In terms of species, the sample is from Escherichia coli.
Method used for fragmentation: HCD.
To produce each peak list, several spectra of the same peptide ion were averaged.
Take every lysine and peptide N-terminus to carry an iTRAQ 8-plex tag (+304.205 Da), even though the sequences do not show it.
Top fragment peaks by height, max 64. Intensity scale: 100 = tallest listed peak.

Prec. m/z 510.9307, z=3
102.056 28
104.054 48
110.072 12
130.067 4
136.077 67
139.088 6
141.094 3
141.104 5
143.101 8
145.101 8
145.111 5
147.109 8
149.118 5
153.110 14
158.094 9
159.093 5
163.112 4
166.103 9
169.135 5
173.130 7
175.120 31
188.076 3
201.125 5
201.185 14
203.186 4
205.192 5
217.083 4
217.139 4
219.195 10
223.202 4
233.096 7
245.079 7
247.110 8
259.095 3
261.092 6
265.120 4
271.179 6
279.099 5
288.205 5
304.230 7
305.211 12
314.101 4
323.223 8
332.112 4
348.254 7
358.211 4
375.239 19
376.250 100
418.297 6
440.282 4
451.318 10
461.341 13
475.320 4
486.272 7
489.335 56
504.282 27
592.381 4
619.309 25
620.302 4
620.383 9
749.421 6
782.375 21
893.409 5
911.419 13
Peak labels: y1 +R (175.120); y2 +L (288.205); y3 +S (375.239); y4 +E (504.282); y5 +D (619.309); y6 +Y (782.375); y7 +E (911.419); b1 +A (376.250); b2 +L (489.335); b3 +M (620.383); b4 +E (749.421); y1-NH3 (158.094); y2-NH3 (271.179); y3-NH3 (358.211); y4-H2O (486.272); y7-H2O (893.409); a1 (348.254); a2 (461.341); a3 (592.381); internal SL-CO (173.130); internal SL (201.125); internal ES (217.083); internal ME-CO (233.096); internal DE (245.079); internal ME (261.092); internal YD (279.099); internal DES-H2O (314.101); internal DES (332.112); immonium E (102.056); immonium M (104.054); immonium Y (136.077); whole tag (305.211)
Call: ALMEYDESLR
P(correct): 99%
Next best: none found
Mods: only the fixed ones
Chemical formula: C59[13C]7H107N16[15N]O22S
Share of listed intensity explained: 74%
Cleavages seen: 9 of 9
Protein match: Small ribosomal subunit protein uS9 (rpsI, P0A7X3)
Residues: 86-95
Stretches of unproven order: none